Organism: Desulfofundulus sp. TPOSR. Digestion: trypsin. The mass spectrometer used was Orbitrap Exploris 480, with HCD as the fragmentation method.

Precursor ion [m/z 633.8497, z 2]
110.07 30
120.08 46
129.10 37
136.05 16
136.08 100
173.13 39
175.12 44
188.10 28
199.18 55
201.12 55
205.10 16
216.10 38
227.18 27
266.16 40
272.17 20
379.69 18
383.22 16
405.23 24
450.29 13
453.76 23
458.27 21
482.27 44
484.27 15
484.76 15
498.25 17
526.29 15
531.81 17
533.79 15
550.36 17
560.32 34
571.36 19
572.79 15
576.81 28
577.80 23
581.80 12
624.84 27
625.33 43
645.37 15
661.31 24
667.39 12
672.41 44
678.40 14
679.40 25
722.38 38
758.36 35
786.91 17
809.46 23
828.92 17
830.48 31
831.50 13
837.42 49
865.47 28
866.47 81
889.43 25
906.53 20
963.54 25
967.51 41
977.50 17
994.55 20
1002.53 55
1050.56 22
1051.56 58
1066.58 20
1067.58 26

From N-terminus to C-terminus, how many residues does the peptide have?
12 amino acid residues.

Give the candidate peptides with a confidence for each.
FGVGPHTISVPR 0.90

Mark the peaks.
120.08 imm(F), 175.12 y1, 482.27 y9 2+, 672.41 y6, 625.33 prec-NH3 2+, 560.32 y11 2+, 110.07 imm(H), 624.84 prec-H2O 2+, 963.54 y9, 405.23 y7 2+, 453.76 y8 2+, 809.46 y7, 458.27 y4, 906.53 y8, 272.17 y2, 571.36 y5, 531.81 y10 2+, 205.10 b2

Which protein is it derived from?
[FeFe] hydrogenase H-cluster radical SAM maturase HydG (hydG, A0A6N7IM16, Desulfofundulus thermobenzoicus), residues 262 to 273; it is shared, with other genes numbering 1.

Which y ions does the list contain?
y1, y2, y4, y5, y6, y7, y8, y9, y10 and y11.

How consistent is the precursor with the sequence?
We calculate m/z 633.8513, so the error is -2.5 ppm.